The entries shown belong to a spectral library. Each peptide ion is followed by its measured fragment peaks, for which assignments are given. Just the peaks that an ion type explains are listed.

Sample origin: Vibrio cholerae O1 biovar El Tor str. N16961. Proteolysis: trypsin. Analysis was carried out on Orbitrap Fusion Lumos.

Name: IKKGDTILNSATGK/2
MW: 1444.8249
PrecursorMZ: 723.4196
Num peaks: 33
129.102 100 y1-H2O
147.113 9 y1
186.123 5 y2-H2O
204.134 15 y2
242.187 15 b2
257.197 7 KK internal
301.151 4 KGD internal
305.182 19 y3
370.280 4 b3
376.221 5 y4
463.251 8 y5
542.330 5 b5
577.293 16 y6
593.826 7 y12-H2O^2
594.318 8 y12-NH3^2
602.830 63 y12^2
643.381 4 b6
658.369 4 y13-NH3^2
666.878 30 y13^2
690.379 16 y7
714.418 9 precursor-H2O^2
714.915 10 precursor-H2O^2 iso1
756.462 5 b7
803.462 8 y8
904.511 16 y9
1001.525 4 y10-H2O
1019.542 8 y10
1058.544 6 y11-H2O
1076.558 58 y11
1141.657 5 b11
1186.649 5 y12-H2O
1187.627 4 y12-NH3
1204.653 45 y12
Estimated probability: 0.99

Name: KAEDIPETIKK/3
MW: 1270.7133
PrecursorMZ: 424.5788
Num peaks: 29
129.102 100 y1-H2O
130.087 15 y1-NH3
147.113 29 y1
199.108 17 PE-CO internal
227.103 22 PE internal
242.185 7 IK internal
257.197 8 y2-H2O
275.208 32 y2
310.141 7 PET-H2O internal
311.170 7 b3-H2O
316.114 21 AED internal
328.151 21 PET internal
329.185 13 b3
349.217 11 y6-H2O^2
358.221 52 y6^2
388.291 11 y3
426.198 19 b4-H2O
427.184 25 b4-NH3
444.209 88 b4
489.340 38 y4
529.300 16 a5
539.285 7 b5-H2O
540.268 11 b5-NH3
557.293 61 b5
569.328 9 PETIK internal
600.374 21 y5-H2O
618.383 32 y5
697.425 8 y6-H2O
715.434 62 y6
Estimated probability: 0.99

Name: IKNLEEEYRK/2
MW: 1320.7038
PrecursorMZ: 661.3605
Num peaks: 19
129.103 93 y1-H2O
147.112 6 y1
200.138 4 NL-CO internal
228.135 4 NL internal
242.186 18 b2
303.213 5 y2
356.229 15 b3
466.277 12 y3
532.257 4 y8-NH3^2
540.772 15 y8^2
596.304 10 y9-NH3^2
604.818 37 y9^2
652.845 12 precursor-NH3^2
724.364 18 y5
835.394 4 y6-H2O
853.402 33 y6
966.489 32 y7
1063.508 12 y8-NH3
1080.532 100 y8
Estimated probability: 0.99